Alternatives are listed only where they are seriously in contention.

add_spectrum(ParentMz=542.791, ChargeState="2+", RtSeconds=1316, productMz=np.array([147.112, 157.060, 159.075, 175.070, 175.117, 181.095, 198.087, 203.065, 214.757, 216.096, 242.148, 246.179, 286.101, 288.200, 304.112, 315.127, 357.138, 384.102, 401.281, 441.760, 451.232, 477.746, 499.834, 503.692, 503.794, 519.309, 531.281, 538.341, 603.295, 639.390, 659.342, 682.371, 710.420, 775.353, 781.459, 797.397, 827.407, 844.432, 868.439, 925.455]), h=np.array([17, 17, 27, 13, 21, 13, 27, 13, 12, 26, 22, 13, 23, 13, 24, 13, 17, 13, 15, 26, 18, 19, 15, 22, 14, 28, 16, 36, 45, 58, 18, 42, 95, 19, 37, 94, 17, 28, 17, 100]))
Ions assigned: 175.07 [a2]; 175.12 [y1]; 203.07 [b2]; 286.10 [b3-H2O]; 288.20 [y2]; 304.11 [b3]; 357.14 [b4-H2O]; 401.28 [y3]; 441.76 [y8++]; 538.34 [y4]; 639.39 [y5]; 710.42 [y6]; 781.46 [y7]
Likeliest peptide: SDTAATHILR
Certainty: secure
Mods: none
Calculated mass: 1083.5673 Da
Intensity explained: 36%
Backbone bonds with an ion: 8 of 9
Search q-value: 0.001
Stretches of unproven order: S1-D2

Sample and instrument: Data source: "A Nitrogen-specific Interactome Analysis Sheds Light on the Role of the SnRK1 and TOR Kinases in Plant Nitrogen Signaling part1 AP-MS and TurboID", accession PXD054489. Material from Arabidopsis thaliana was analysed. The study maps nitrogen-dependent interactomes of the SnRK1 and TOR kinase complexes in Arabidopsis PSB-D cell suspension cultures. Bait fusions were analysed by GSrhino affinity purification or TurboID proximity labeling, in triplicate, under 48 h nitrogen starvation or after 1 mM KNO3 repletion (15 min or 1 h), with wild-type or GFP-TurboID negative controls. Conditions of this sample: strain: PSB-D cell culture; material: cell suspension culture cells. The proteins underwent trypsin digestion. The instrument in this experiment was Q Exactive.